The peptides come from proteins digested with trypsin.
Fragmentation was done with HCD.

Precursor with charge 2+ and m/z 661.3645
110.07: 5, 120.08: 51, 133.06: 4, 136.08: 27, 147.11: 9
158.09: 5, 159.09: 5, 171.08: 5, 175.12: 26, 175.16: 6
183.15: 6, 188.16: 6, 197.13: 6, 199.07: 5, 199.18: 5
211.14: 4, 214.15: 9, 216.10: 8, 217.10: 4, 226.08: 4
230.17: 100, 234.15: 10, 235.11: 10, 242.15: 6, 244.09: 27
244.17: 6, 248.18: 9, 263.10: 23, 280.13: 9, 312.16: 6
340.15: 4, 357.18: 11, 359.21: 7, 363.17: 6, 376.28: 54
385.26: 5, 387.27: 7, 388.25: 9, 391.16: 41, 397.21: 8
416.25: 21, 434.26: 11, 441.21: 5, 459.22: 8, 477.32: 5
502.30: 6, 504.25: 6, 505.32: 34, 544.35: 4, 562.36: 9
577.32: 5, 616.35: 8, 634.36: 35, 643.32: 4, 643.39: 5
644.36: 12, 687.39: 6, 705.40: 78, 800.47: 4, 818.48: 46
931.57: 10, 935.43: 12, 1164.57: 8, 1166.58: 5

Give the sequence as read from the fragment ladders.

The 2+ precursor at m/z 661.3645 corresponds to a neutral mass of 1320.714 Da.

y ions, from the C-terminus, starting at water plus a proton (19.018):
y1 376.28: +357.26 = K(+229.16)
y2 505.32: +129.04 = E
y3 634.36: +129.04 = E
y4 705.40: +71.04 = A
y5 818.48: +113.08 = L/I
y6 931.57: +113.09 = L/I
Intact peptide (MH+) less the final y ion: 390.15 = an unassigned stretch

Reading from the N-terminal end, the b series starts at a proton (1.007):
b2 263.10: +262.09 = a gap, perhaps D + F, or M + M
b3 391.16: +128.06 = Q
b4 504.25: +113.09 = L/I

What the steps support is [262.09]QLLAEEK[TMT6plex]; they leave the rest open. L stands for leucine or isoleucine, which have the same mass.

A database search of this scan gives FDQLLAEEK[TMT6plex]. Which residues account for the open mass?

262.09 Da is FD, whose residues add up to 262.095.
The whole peptide comes to 1320.713 Da, against 1320.714 measured.

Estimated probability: 0.99
Assignments: 376.28 is y1, 505.32 is y2, 634.36 is y3, 705.40 is y4, 818.48 is y5, 931.57 is y6, 263.10 is b2, 391.16 is b3, 504.25 is b4, 616.35 is y3-H2O, 687.39 is y4-H2O, 800.47 is y5-H2O, 235.11 is a2, 363.17 is a3, 214.15 is int QL-CO, 216.10 is int DQ-CO, 242.15 is int QL, 244.09 is int DQ, 357.18 is int DQL, 120.08 is immonium F, 230.17 is tag ion